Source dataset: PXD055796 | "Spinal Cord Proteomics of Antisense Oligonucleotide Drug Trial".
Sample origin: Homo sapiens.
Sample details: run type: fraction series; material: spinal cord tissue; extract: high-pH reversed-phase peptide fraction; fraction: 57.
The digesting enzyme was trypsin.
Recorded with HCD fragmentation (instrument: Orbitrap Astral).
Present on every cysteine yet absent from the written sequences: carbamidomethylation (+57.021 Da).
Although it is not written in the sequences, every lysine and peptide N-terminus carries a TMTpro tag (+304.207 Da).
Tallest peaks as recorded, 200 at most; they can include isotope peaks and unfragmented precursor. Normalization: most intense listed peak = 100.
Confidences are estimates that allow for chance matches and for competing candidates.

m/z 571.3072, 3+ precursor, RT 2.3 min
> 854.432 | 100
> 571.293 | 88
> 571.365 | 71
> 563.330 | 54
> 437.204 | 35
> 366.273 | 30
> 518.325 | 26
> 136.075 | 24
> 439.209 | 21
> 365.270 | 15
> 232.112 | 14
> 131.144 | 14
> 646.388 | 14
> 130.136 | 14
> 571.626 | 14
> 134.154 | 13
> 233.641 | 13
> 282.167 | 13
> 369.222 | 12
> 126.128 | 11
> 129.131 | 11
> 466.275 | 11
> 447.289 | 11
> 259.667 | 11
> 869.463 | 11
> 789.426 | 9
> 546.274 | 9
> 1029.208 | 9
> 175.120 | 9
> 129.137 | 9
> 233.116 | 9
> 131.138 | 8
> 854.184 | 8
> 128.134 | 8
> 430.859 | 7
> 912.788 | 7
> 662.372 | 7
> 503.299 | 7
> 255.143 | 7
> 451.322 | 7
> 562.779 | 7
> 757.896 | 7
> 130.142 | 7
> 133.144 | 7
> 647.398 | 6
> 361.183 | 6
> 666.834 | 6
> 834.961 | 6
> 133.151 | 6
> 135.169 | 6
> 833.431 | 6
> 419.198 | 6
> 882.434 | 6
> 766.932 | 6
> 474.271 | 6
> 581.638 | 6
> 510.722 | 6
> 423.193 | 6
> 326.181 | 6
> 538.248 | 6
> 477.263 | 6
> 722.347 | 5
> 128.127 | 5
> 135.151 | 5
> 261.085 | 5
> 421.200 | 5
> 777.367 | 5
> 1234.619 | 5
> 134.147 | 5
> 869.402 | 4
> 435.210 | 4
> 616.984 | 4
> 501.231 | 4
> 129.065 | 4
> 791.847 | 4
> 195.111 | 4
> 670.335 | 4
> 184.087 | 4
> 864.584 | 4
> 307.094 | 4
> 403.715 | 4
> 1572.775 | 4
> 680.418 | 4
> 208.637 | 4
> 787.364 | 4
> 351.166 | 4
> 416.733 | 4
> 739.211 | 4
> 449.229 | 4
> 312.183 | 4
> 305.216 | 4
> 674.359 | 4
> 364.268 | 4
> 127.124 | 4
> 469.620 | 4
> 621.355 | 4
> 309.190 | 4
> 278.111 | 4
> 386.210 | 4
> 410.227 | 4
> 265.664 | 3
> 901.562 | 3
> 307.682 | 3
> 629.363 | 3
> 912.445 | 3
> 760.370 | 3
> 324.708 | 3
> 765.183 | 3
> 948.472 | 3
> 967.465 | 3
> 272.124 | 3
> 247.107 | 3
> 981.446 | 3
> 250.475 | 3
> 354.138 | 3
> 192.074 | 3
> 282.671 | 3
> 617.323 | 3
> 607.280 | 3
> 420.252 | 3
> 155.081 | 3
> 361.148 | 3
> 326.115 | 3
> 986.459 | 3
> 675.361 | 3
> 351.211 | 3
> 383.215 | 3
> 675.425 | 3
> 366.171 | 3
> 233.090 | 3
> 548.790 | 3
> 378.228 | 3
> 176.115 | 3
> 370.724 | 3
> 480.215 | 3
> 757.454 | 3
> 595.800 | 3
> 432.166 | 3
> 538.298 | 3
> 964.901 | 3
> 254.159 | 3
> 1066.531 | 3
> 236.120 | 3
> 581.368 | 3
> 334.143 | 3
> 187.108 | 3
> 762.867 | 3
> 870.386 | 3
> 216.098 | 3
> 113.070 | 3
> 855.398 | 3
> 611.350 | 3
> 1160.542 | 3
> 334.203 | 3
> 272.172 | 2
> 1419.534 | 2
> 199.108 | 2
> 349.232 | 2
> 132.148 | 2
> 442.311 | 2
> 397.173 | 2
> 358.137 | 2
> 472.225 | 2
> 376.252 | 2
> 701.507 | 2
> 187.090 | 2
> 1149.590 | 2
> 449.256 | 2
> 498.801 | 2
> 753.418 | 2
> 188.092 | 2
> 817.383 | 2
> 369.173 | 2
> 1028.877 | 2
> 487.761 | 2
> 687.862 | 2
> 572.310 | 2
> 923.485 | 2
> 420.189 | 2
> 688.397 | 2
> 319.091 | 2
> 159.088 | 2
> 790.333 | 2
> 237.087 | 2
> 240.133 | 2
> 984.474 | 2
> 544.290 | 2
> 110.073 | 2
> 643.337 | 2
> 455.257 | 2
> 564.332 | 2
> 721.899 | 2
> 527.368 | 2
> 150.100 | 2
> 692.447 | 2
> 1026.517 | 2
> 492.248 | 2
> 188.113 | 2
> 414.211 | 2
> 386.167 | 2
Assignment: AAAQYNPEPPPPR
Conf.: 0.99
Elemental formula: C71[13C]7H119N19[15N]2O22; Calculated mass: 1710.9014 Da; Mass error: -1.0 ppm; Bonds covered: 10 of 12; Termini: one end was not made by the enzyme; Stretches of unproven order: Y5-N6, P7-E8
Assigned peaks: 126.13 reporter ion, 127.12 reporter ion, 128.13 reporter ion, 128.13 reporter ion, 129.13 reporter ion, 129.14 reporter ion, 130.14 reporter ion, 130.14 reporter ion, 131.14 reporter ion, 131.14 reporter ion, 132.15 reporter ion, 133.14 reporter ion, 133.15 reporter ion, 134.15 reporter ion, 134.15 reporter ion, 135.15 reporter ion, 136.08 Imm-Y, 175.12 y1, 233.64 y4 2+, 254.16 y2-H2O, 255.14 y2-NH3, 272.17 y2, 282.17 y5 2+, 282.67 y5 2+ isotope, 305.22 intact tag, 351.21 y3-H2O, 369.22 y3, 376.25 b1, 386.21 y7-H2O 2+, 447.29 b2, 449.26 y4-NH3, 466.28 y4, 518.33 b3, 563.33 y5, 564.33 y5 isotope, 629.36 b4-NH3, 646.39 b4, 674.36 y6-H2O, 675.36 y6-H2O isotope, 789.43 y7, 923.49 b6, 1066.53 y9, 1149.59 b8